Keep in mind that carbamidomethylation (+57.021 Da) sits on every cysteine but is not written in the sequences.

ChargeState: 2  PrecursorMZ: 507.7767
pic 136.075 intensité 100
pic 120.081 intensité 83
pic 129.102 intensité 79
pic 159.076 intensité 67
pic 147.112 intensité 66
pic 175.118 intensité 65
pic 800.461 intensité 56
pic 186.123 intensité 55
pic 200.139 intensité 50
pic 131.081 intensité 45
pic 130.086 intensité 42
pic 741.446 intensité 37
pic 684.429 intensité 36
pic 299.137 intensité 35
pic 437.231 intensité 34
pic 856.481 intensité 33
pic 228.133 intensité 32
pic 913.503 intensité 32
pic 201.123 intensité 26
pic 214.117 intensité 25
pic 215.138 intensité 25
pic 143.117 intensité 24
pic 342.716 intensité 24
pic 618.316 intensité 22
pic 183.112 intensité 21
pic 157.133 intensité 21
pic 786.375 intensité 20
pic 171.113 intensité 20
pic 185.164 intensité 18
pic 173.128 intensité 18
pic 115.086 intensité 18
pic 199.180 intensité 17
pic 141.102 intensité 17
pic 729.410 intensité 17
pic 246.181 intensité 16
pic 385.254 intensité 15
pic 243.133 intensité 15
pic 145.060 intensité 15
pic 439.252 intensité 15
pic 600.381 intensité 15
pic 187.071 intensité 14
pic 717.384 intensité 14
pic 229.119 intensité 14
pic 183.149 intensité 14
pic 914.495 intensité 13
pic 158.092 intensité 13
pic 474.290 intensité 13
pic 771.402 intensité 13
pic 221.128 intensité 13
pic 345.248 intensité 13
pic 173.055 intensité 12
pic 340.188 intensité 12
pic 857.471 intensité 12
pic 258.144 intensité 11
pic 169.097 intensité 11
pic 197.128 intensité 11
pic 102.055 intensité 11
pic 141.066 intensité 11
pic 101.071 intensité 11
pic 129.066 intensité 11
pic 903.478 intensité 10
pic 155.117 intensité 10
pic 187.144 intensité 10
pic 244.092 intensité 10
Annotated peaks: y1 +K at 147.11 | y2 +V at 246.18 | y3 +V at 345.25 | y4 +E at 474.29 | y6 +PL at 684.43 | y6²⁺ at 342.72 | y7 +G at 741.45 | y8 +D at 856.48 | y9 +G at 913.50 | b2 +TG at 159.08 | y1-H2O at 129.10 | y1-NH3 at 130.09 | b2-H2O at 141.07 | a2 at 131.08 | int. PLE at 340.19 | int. PLEV at 439.25 | immonium E at 102.06
Call: TGDGPLEVVK (confidence 99%)
Molecular formula: C44H75N11O16; Residues the ladder does not order: P5-L6

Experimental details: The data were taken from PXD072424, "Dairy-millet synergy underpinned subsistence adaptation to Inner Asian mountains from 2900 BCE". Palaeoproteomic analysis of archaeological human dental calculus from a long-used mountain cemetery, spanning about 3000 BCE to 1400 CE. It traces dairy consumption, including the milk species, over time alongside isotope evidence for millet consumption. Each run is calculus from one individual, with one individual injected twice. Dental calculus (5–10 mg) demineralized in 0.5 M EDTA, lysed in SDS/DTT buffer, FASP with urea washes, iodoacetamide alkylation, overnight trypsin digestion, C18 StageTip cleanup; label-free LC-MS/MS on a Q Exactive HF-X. The sample: organism: Homo sapiens; material: dental calculus; extract: EDTA demineralization, FASP tryptic digest. Digestion was done with trypsin.